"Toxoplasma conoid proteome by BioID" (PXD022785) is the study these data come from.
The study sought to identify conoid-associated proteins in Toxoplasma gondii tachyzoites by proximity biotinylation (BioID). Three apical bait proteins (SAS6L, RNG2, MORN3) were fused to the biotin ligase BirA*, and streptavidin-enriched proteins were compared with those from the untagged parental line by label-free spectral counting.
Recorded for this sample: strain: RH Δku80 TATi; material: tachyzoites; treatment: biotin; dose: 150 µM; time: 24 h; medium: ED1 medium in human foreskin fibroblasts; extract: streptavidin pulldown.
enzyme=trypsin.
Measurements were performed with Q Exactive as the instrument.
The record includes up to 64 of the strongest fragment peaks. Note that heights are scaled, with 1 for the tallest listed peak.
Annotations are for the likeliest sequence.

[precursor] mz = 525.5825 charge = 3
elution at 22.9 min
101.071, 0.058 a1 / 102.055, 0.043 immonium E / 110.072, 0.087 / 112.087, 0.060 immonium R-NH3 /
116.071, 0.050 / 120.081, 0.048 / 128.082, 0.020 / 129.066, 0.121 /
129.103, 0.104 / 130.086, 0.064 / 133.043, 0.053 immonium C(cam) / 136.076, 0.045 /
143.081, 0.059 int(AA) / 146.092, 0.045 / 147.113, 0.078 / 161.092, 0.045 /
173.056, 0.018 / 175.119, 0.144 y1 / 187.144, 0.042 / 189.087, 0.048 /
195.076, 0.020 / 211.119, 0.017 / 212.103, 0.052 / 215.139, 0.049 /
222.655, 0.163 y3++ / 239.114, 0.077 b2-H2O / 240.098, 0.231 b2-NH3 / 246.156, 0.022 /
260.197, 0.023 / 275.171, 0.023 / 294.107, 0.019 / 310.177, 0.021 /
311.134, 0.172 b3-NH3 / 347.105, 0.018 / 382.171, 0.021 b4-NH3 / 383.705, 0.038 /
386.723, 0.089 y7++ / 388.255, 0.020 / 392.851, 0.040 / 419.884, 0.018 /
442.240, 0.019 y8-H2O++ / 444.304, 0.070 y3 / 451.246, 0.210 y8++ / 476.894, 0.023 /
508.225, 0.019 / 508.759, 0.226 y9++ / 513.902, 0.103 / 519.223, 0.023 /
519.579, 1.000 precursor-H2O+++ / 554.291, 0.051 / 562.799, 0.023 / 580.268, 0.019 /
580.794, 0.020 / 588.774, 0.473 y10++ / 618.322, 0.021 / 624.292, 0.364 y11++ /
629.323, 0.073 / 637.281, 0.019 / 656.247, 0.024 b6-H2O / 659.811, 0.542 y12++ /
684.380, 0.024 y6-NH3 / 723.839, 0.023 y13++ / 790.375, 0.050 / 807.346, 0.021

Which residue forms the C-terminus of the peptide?
It is arginine (R).

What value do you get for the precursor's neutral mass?
Neutral mass: 1573.726 Da; formula: (m/z − 1.00728) × 3.

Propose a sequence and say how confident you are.
- QQAAC[+57.0215]DEAAADLRR (0.99)

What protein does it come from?
3-oxoacyl-[acyl-carrier-protein] reductase (BN1205_006670, B6KU18), residues 165 to 178.

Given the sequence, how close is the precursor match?
The deviation from the calculated m/z of 525.5828 is -0.7 ppm.

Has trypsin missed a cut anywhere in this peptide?
1 skipped, after R13.

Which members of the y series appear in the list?
y1, y3, y7, y8, y9, y10, y11, y12 and y13.